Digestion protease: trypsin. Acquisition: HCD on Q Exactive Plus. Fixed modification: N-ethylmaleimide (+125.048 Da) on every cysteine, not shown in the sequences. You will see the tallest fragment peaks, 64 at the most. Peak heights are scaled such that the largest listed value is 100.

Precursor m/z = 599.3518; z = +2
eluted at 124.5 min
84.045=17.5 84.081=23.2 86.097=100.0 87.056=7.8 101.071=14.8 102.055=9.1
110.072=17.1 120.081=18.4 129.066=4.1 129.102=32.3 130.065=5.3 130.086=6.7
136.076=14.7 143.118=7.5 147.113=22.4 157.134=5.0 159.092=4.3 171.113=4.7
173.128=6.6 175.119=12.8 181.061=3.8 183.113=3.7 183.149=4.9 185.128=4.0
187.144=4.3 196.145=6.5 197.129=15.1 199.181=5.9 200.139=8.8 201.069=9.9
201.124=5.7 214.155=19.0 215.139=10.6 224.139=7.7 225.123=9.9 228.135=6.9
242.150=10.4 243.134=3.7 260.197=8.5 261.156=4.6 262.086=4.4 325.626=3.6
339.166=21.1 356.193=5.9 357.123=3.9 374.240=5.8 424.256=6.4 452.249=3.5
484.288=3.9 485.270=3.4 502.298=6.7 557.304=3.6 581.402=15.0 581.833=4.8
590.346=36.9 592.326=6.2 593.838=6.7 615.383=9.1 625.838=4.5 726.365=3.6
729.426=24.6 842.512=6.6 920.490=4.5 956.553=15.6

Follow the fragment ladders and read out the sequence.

The precursor ion (m/z 599.3518, charge 2+) has a neutral mass of 1196.689 Da.

y series, read from the C-terminus, beginning at water plus a proton (19.018):
y1 147.113: +128.095 = K
y2 260.197: +113.084 = L/I
y3 374.240: +114.043 = N
y4 502.298: +128.058 = Q
y5 615.383: +113.085 = L/I
y6 729.426: +114.043 = N
y7 842.512: +113.086 = L/I
y8 956.553: +114.041 = N
Gap from the last y ion to MH+: 241.14 = a gap (could be L/I + Q, in either order)

b ions, from the N-terminus, starting at a proton (1.007):
b2 242.150: +241.143 = a gap (could be L/I + Q, in either order)
b3 356.193: +114.043 = N

These steps get as far as [gap 241.143]NLNLQNLK, leaving the gaps open. L stands for leucine or isoleucine, which have the same mass.

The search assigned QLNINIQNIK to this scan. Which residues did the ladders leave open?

241.143 = QL (calculated 241.143)
Whole peptide: calculated 1196.688 Da, measured 1196.689.

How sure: 99%
Ions assigned:
ion	m/z
immonium Q-NH3	84.045
immonium K-NH3	84.081
immonium L/I	86.097
immonium N	87.056
a1	101.071
y1-H2O	129.102
y1-NH3	130.086
y1	147.113
internal LN-CO	200.139
a2	214.155
b2-H2O	224.139
b2-NH3	225.123
internal LN	228.135
b2	242.150
y2	260.197
b3-NH3	339.166
b3	356.193
y3	374.240
b4-NH3	452.249
y4-H2O	484.288
y4-NH3	485.270
y4	502.298
p-H2O++	590.346
y5	615.383
y6	729.426
y7	842.512
b8-H2O	920.490
y8	956.553